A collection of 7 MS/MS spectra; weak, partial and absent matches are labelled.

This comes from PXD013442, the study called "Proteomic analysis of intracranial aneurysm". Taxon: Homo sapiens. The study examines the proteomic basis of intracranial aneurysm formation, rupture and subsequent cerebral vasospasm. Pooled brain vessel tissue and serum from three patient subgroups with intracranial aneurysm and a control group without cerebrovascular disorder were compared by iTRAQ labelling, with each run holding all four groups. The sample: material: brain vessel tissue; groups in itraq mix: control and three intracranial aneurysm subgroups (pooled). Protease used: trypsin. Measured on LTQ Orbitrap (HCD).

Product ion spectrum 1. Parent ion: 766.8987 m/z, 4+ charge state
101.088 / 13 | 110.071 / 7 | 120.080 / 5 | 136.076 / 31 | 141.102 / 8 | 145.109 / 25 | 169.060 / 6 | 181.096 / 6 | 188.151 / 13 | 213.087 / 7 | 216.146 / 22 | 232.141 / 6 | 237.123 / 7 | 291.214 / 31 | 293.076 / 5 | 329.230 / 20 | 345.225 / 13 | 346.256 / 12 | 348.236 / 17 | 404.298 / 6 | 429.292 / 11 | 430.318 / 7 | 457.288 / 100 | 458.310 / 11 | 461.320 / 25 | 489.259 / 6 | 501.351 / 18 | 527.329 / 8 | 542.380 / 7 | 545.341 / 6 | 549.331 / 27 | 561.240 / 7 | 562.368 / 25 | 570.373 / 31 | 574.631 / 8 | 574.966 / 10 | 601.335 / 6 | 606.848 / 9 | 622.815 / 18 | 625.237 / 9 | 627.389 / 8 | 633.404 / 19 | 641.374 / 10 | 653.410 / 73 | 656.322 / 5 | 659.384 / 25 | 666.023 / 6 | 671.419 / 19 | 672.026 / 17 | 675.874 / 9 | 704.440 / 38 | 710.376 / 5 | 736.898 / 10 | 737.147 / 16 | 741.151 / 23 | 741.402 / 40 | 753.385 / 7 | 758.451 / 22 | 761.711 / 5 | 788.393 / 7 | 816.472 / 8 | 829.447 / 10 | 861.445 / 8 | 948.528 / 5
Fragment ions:
y1 +K[iTRAQ4plex] 291.21
y2 +L 404.30
y3 +P 501.35
y8 2+ 549.33
y9 2+ +N[Deamidated] 606.85
y13 2+ 861.45
y13 3+ 574.63
b1 +[iTRAQ4plex]-S 232.14
b2 +L 345.23
b3 +L 458.31
b4 +S 545.34
b5 +N 659.38
b6 +V 758.45
y13-CH4SO 2+ 829.45
b4-H2O 527.33
b5-H2O 641.37
a3 430.32
int. PM[Oxidation]QHN[Deamidated] 625.24
imm H 110.07
whole tag 145.11
y13 3+ M+1 574.97
Proposed peptide: [iTRAQ4plex]-SLLSNVEGDNAVPM[Oxidation]QHN[Deamidated]NRPTQPLK[iTRAQ4plex]
Probability: 0.45
Not ruled out: [iTRAQ4plex]-SLLSNVEGDNAVP[Oxidation]MQHN[Deamidated]NRPTQPLK[iTRAQ4plex], 0.25; [iTRAQ4plex]-SLLSNVEGDNAVPM[Oxidation]QHNN[Deamidated]RPTQPLK[iTRAQ4plex], 0.15

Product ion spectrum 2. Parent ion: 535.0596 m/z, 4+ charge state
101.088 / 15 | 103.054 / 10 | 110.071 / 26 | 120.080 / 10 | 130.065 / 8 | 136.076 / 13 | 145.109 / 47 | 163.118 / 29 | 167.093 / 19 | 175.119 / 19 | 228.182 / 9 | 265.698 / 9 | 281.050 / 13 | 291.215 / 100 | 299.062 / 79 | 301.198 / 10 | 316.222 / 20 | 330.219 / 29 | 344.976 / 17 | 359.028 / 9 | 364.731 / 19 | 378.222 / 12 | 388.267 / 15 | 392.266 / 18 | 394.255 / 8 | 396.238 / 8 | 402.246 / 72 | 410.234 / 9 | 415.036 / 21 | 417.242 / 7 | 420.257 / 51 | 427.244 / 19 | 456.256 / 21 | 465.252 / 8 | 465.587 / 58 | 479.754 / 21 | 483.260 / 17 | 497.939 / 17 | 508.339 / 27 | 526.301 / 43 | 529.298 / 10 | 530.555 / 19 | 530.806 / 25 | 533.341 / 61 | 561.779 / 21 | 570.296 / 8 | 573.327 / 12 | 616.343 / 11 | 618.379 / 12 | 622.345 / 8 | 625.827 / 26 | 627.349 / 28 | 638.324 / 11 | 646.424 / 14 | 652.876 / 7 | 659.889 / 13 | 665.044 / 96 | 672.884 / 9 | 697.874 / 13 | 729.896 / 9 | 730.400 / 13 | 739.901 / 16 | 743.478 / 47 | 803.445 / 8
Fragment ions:
y1 +K[iTRAQ4plex] 291.22
y2 +E 420.26
y3 +L 533.34
y4 +L 646.42
y5 +P 743.48
y6 2+ +K[iTRAQ4plex] 508.34
y8 2+ +C[Propionamide]E 659.89
y9 2+ +C[Carbamidomethyl] 739.90
y11 3+ +K[iTRAQ4plex]E 627.35
b2 2+ +[iTRAQ4plex]-LK[iTRAQ4plex] 265.70
b3 2+ +E 330.22
b4 2+ +C[Carbamidomethyl] 410.23
b6 2+ +C[Propionamide]E 561.78
b7 2+ +K[iTRAQ4plex] 697.87
b7 3+ 465.59
b8 3+ +P 497.94
b10 3+ +LL 573.33
b11 3+ +E 616.34
y2-H2O 402.25
parent-H2O 4+ 530.56
parent-NH3 4+ 530.81
whole tag 145.11
Proposed peptide: [iTRAQ4plex]-LK[iTRAQ4plex]EC[Carbamidomethyl]C[Propionamide]EK[iTRAQ4plex]PLLEK[iTRAQ4plex]
Probability: 0.75

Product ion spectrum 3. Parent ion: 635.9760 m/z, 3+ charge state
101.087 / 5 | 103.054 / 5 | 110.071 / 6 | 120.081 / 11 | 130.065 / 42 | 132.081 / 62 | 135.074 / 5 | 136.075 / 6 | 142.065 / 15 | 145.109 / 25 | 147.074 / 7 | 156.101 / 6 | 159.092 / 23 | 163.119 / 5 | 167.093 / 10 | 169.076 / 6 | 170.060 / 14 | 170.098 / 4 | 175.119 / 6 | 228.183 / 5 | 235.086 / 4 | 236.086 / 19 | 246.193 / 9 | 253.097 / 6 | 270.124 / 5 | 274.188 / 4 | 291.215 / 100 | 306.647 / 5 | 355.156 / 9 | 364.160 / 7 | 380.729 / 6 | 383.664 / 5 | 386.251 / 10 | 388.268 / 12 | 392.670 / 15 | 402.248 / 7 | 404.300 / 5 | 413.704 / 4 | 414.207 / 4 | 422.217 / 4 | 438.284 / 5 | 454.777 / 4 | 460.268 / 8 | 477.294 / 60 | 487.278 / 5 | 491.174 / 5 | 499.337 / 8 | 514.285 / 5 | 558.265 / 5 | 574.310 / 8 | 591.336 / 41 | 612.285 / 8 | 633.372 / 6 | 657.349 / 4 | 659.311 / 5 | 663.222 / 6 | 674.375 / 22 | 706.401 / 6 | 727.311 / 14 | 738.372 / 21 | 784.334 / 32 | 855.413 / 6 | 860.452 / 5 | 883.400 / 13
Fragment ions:
y1 +K[iTRAQ4plex] 291.22
y2 +W 477.29
y3 +N 591.34
y4 +M[Oxidation] 738.37
b1 2+ +[iTRAQ4plex]-H[Carbamidomethyl] 170.10
b4 +GTD 612.29
b4 2+ 306.65
b5 +D 727.31
b5 2+ 364.16
b6 +G 784.33
b6 2+ 392.67
b7 +V 883.40
y1-NH3 274.19
y2-NH3 460.27
y3-NH3 574.31
y4-CH4SO 674.38
y5-CH4SO 860.45
b5-H2O 2+ 355.16
b6-H2O 2+ 383.66
a7 855.41
imm H 110.07
imm W 159.09
whole tag 145.11
Proposed peptide: [iTRAQ4plex]-H[Carbamidomethyl]GTDDGVVWM[Oxidation]NWK[iTRAQ4plex]
Probability: 0.60
Not ruled out: [iTRAQ4plex]-HGTD[Carbamidomethyl]DGVVWM[Oxidation]NWK[iTRAQ4plex], 0.10

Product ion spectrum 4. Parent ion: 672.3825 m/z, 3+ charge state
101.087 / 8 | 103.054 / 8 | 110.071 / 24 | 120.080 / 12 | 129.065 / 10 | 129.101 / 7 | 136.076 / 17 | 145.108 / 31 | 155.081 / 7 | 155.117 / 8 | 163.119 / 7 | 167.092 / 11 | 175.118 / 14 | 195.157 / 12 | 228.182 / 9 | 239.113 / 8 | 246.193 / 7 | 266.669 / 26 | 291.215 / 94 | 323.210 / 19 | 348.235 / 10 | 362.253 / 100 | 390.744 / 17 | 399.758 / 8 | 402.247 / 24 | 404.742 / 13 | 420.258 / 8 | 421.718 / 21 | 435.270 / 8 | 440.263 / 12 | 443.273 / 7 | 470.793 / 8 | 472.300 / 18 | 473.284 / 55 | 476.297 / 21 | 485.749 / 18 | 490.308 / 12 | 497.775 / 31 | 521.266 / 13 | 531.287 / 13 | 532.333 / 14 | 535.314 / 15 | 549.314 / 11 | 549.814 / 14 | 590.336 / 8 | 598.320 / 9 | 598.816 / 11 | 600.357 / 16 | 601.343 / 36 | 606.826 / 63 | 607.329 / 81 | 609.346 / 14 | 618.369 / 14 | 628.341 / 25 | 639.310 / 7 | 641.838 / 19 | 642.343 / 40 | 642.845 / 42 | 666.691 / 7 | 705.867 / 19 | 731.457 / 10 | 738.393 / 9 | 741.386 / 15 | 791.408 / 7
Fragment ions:
y1 +K[iTRAQ4plex] 291.22
y2 +A 362.25
y3 +Q 490.31
y4 +Q 618.37
y5 +L 731.46
b7 2+ 549.81
b8 2+ +D 607.33
b9 2+ +A 642.85
y3-H2O 472.30
y3-NH3 473.28
y4-H2O 600.36
y4-NH3 601.34
b8-H2O 2+ 598.32
b8-NH3 2+ 598.82
parent-NH3 3+ 666.69
whole tag 145.11
Proposed peptide: [iTRAQ4plex]-NK[iTRAQ4plex]LN[Ammonia-loss]DLEDALQQAK[iTRAQ4plex]
Probability: 0.20
Not ruled out: [iTRAQ4plex]-N[Ammonia-loss]K[iTRAQ4plex]LNDLEDALQQAK[iTRAQ4plex], 0.20

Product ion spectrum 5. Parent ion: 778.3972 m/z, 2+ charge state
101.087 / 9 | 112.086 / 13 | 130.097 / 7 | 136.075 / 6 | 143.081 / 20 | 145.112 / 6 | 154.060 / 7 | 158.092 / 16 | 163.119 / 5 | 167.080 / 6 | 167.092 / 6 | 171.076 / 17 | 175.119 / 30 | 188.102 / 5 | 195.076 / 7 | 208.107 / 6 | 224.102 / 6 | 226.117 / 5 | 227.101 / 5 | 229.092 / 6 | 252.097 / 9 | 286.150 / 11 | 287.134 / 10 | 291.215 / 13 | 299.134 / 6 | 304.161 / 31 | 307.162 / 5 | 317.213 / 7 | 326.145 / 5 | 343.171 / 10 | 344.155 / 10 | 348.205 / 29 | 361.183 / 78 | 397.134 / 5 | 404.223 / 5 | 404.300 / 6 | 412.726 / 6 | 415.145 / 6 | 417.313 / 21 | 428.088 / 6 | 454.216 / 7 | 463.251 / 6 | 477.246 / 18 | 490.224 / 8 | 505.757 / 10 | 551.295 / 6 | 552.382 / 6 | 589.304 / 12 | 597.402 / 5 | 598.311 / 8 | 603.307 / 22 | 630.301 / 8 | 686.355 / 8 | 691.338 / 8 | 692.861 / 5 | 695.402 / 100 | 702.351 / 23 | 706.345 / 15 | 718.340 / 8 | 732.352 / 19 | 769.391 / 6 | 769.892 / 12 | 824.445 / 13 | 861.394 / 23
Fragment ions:
y1 +R 175.12
y2 +E[Carbamidomethyl] 361.18
y3 +E 490.22
y4 +L 603.31
y5 +E 732.35
y6 +E 861.39
b1 +[iTRAQ4plex]-K[iTRAQ4plex] 417.31
b3 +YD 695.40
b4 +E 824.45
b4 2+ 412.73
b5 2+ +E 477.25
b7 2+ +LE 598.31
b8 2+ +E[Carbamidomethyl] 691.34
y1-NH3 158.09
y2-H2O 343.17
y2-NH3 344.16
b7-H2O 2+ 589.30
a2 552.38
parent-H2O 2+ 769.39
parent-NH3 2+ 769.89
imm R-NH3 112.09
imm Y 136.08
Proposed peptide: [iTRAQ4plex]-K[iTRAQ4plex]YDEELEE[Carbamidomethyl]R
Probability: 0.50
Not ruled out: [iTRAQ4plex]-K[iTRAQ4plex]YDEELE[Carbamidomethyl]ER, 0.25

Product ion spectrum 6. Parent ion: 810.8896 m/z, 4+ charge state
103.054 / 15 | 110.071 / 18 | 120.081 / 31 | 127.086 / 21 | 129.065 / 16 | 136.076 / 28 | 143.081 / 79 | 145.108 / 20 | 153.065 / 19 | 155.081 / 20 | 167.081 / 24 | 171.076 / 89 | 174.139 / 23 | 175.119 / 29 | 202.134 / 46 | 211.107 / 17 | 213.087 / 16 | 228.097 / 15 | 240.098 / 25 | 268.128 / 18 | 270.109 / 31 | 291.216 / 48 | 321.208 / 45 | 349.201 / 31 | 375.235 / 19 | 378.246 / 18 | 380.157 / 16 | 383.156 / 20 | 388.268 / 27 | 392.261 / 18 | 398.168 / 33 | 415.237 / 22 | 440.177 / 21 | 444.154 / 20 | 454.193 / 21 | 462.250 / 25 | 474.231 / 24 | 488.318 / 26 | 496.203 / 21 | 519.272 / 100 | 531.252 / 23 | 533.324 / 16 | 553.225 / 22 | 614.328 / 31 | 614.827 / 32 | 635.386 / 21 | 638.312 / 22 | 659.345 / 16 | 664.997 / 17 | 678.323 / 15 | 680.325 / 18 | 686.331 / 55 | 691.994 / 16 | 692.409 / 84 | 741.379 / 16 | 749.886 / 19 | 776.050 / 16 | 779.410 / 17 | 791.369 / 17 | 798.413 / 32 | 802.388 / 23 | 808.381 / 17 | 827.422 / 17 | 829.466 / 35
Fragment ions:
y1 +R 175.12
y3 +VT 375.24
y4 +L 488.32
y5 +F 635.39
y6 +G 692.41
y7 +H 829.47
y7 2+ 415.24
y11 2+ 614.33
y14 2+ +P[Oxidation]GT 749.89
y15 2+ +P 798.41
y20 3+ 686.33
b1 +[iTRAQ4plex]-G 202.13
b2 +F 349.20
b3 +P[Oxidation] 462.25
b4 +G 519.27
b7 +P[Oxidation]P[Oxidation]G 802.39
y14-NH3 2+ 741.38
a1 174.14
a2 321.21
int. GP-CO 127.09
int. P[Oxidation]G-CO 143.08
int. GP 155.08
int. P[Oxidation]G 171.08
int. PP[Oxidation] 211.11
int. PD 213.09
int. P[Oxidation]GP 268.13
int. GPD 270.11
int. P[Oxidation]GPD 383.16
int. P[Oxidation]GPDG 440.18
int. P[Oxidation]GP[Oxidation]P[Oxidation]G 454.19
int. P[Oxidation]P[Oxidation]GPD 496.20
int. P[Oxidation]P[Oxidation]GPDG 553.23
imm H 110.07
imm F 120.08
whole tag 145.11
y11 2+ M+1 614.83
Proposed peptide: [iTRAQ4plex]-GFP[Oxidation]GP[Oxidation]P[Oxidation]GPDGLP[Oxidation]GSM[Oxidation]GPP[Oxidation]GTPSVDHGFLVTR
Probability: 0.40
Not ruled out: [iTRAQ4plex]-GFP[Oxidation]GP[Oxidation]P[Oxidation]GP[Oxidation]DGLP[Oxidation]GSMGPP[Oxidation]GTPSVDHGFLVTR, 0.25

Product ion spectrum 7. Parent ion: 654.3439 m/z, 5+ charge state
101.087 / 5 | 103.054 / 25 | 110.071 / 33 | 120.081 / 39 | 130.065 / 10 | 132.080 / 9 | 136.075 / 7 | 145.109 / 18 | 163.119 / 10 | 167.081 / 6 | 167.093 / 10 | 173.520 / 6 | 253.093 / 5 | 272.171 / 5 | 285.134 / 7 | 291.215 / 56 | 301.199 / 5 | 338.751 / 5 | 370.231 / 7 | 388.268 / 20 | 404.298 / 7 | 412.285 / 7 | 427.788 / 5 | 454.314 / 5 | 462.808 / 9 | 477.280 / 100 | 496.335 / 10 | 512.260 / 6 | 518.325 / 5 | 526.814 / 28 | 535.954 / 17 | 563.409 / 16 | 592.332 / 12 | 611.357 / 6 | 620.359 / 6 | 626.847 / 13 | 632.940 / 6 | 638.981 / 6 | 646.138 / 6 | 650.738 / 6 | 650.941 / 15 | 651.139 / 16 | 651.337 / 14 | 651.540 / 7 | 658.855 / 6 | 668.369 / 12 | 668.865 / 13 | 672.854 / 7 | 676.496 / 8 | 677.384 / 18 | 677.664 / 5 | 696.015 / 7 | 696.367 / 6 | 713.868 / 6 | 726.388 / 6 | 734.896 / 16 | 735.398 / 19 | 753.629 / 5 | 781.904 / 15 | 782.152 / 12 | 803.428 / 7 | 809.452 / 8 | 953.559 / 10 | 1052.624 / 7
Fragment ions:
y1 +K[iTRAQ4plex] 291.22
y2 +K[iTRAQ4plex] 563.41
y3 +L 676.50
y3 2+ 338.75
y4 2+ +F 412.29
y5 2+ +T 462.81
y7 2+ +EE[Carbamidomethyl] 620.36
y8 2+ +N 677.38
y9 2+ +D 734.90
y10 2+ +H 803.43
y10 3+ 535.95
b5 2+ 370.23
b7 +VD 953.56
b7 2+ 477.28
b8 +V 1052.62
b8 2+ 526.81
b9 2+ +M 592.33
b15 3+ 638.98
y7-H2O 2+ 611.36
y8-NH3 2+ 668.87
y9-NH3 2+ 726.39
b3-NH3 496.34
b11-H2O 2+ 713.87
parent-H2O 5+ 650.74
parent-NH3 5+ 650.94
int. HD 253.09
int. FH 285.13
imm H 110.07
imm F 120.08
whole tag 145.11
parent-NH3 5+ M+1 651.14
parent-NH3 5+ M+2 651.34
parent-NH3 5+ M+3 651.54
y9 2+ M+1 735.40
Proposed peptide: [iTRAQ4plex]-LVRPEVDVMC[Carbamidomethyl]TAFHDNEE[Carbamidomethyl]TFLK[iTRAQ4plex]K[iTRAQ4plex]
Probability: 0.30
Not ruled out: [iTRAQ4plex]-LVRPEVDVMC[Carbamidomethyl]TAFHDNE[Carbamidomethyl]ETFLK[iTRAQ4plex]K[iTRAQ4plex], 0.30; [iTRAQ4plex]-LVRPEVDVMC[Carbamidomethyl]TAFH[Carbamidomethyl]DNEETFLK[iTRAQ4plex]K[iTRAQ4plex], 0.10